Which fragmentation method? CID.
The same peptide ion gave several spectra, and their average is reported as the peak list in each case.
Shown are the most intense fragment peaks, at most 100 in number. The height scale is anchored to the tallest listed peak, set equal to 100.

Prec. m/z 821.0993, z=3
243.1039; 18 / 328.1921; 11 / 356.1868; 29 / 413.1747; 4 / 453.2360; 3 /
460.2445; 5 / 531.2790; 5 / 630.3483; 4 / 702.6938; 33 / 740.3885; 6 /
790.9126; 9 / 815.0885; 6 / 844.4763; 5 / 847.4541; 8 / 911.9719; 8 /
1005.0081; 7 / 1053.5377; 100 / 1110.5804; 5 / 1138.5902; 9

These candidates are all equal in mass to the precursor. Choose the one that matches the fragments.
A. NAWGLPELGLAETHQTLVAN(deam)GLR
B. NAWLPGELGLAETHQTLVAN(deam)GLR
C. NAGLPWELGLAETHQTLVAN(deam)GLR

C, NAGLPWELGLAETHQTLVAN(deam)GLR. Ion types: b and y; matched: 8 for A, 8 for B and 13 for C.

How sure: 99%
Identified fragments: b(3) (243.1039), y(3)-17 (328.1921), b(4) (356.1868), int(PWE) (413.1747), b(5) (453.2360), y(4) (460.2445), y(5) (531.2790), y(6) (630.3483), y(20)^3 (740.3885), y(15)^2 (790.9126), prec-18^3 (815.0885), y(8) (844.4763), y(16)^2 (847.4541), y(17)^2 (911.9719), y(18)^2 (1005.0081), y(19)^2 (1053.5377), y(21)^2 (1138.5902)